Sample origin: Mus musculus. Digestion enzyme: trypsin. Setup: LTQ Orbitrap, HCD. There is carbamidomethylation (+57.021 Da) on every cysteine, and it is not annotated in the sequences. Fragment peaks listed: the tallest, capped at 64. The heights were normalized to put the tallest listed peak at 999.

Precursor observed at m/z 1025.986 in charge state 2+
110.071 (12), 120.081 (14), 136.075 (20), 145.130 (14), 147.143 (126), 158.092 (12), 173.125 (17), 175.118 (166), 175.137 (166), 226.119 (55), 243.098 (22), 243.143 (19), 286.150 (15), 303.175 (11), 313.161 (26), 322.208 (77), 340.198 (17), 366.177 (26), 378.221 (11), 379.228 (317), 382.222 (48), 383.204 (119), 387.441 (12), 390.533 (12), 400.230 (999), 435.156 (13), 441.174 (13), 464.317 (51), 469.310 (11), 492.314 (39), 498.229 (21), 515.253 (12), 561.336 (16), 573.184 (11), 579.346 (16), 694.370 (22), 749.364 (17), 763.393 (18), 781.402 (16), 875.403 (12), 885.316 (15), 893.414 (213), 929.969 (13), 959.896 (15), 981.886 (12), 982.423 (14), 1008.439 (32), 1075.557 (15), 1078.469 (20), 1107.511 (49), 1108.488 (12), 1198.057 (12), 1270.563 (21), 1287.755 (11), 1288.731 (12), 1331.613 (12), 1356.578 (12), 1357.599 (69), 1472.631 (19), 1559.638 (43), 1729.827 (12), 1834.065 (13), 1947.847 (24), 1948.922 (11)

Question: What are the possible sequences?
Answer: (+32.06)-AAFGISDSYVDGSSFDPQR
Certainty: 0.90

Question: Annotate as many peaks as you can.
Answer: y1 (175.12) | y2 (303.18) | y3 (400.23) | y4 (515.25) | y6 (749.36) | y8 (893.41) | y9 (1008.44) | y10 (1107.51) | y11 (1270.56) | y12 (1357.60) | y13 (1472.63) | y14 (1559.64) | y18 (1947.85) | b2 (175.14) | b3 (322.21) | b4 (379.23) | b5 (492.31) | b6 (579.35) | b7 (694.37) | b8 (781.40) | y1-NH3 (158.09) | y2-NH3 (286.15) | y3-H2O (382.22) | y3-NH3 (383.20) | y4-NH3 (498.23) | y8-H2O (875.40) | b6-H2O (561.34) | b8-H2O (763.39) | a2 (147.14) | a5 (464.32) | int(PQ) (226.12) | immonium F (120.08) | immonium Y (136.08)

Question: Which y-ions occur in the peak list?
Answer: y1, y2, y3, y4, y6, y8, y9, y10, y11, y12, y13, y14 and y18.

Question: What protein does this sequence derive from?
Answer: Serine/arginine repetitive matrix protein 2 (Srrm2, Q8BTI8), residues 137 to 155.

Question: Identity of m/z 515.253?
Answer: At m/z 515.253 the ion is y4, which denotes the last 4 residues (DPQR), charge 1+.